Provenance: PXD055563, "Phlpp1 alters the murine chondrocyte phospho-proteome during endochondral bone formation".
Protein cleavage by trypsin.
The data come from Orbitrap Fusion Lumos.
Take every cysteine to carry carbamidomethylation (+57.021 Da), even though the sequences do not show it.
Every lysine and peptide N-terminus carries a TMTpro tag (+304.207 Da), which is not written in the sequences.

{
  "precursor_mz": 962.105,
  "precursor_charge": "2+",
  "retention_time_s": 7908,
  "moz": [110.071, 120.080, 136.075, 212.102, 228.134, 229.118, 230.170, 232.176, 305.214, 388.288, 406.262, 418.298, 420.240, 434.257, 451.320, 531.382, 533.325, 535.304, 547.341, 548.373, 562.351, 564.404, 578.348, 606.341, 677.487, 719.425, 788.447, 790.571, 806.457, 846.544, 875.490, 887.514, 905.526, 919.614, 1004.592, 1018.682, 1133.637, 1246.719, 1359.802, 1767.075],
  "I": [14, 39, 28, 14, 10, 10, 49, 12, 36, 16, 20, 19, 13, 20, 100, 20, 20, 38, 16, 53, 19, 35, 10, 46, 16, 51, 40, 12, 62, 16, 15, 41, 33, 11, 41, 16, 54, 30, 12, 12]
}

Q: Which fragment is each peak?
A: 451.320 [y_1], 806.457 [b_5], 1133.637 [b_8], 719.425 [b_4], 606.341 [b_3], 1004.592 [b_7], 887.514 [b_6-H2O], 788.447 [b_5-H2O], 535.304 [b_2], 305.214 [whole tag], 564.404 [y_2], 905.526 [b_6], 1246.719 [b_9], 406.262 [b_1], 677.487 [y_3], 1018.682 [y_6], 790.571 [y_4], 1359.802 [b_10], 919.614 [y_5], 229.118 [int(VE)], 578.348 [a_3]

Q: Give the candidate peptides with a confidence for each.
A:
- TEALSVVELLLK, probability 99%

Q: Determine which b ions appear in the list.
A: b1, b2, b3, b4, b5, b6, b7, b8, b9 and b10.

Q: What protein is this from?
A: Proteasome adapter and scaffold protein ECM29 (Ecpas, Q6PDI5), residues 1780 to 1791.

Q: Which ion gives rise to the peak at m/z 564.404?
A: m/z 564.404 is assigned as y_2, that is, the last 2 residues (LK), charge 1+.